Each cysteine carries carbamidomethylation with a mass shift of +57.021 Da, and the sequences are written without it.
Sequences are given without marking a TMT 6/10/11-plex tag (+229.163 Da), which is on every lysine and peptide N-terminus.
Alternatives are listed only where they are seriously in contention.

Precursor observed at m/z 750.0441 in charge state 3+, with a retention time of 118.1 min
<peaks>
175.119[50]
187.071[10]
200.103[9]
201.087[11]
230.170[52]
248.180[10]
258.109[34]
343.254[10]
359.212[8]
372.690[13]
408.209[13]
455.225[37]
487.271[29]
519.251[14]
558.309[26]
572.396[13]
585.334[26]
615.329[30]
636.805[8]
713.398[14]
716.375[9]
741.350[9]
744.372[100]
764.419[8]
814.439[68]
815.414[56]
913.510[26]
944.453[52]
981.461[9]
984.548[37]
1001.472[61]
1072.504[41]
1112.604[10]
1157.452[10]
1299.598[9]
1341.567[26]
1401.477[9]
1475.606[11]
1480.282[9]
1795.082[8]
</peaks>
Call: EQAGEAEGAQAVTQLM[+15.9949]VDR
Confidence: 99%
Modified residues: oxidation on M16; Chemical formula: C89[13C]4H155N26[15N]O35S; Calculated mass: 2247.1004 Da; Matched intensity: 77%; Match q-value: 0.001; Protein: AP-3 complex subunit delta-1 (AP3D1, O14617); Organism: Homo sapiens
Peak annotations:
y1: 175.119
internal-GE: 187.071
internal-QA: 200.103
internal-EA: 201.087
intact tag: 230.170
internal-AGE: 258.109
b1: 359.212
b2: 487.271
b3: 558.309
y5-CH4SO: 585.334
b4: 615.329
y6-CH4SO: 713.398
a5: 716.375
b5: 744.372
y7-CH4SO: 814.439
b6: 815.414
y8-CH4SO: 913.510
b7: 944.453
y9-CH4SO: 984.548
b8: 1001.472
b9: 1072.504
y10-CH4SO: 1112.604

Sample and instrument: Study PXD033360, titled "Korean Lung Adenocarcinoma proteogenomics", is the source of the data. Species of origin: Homo sapiens. Sample conditions: material: lung tissue; clinical group: never-smoker lung adenocarcinoma without EGFR or ALK alteration; extract: tryptic peptides, high-pH reversed-phase fraction, global proteome; fraction: 9. The enzyme used for digestion was trypsin. Which instrument and fragmentation? Q Exactive and HCD.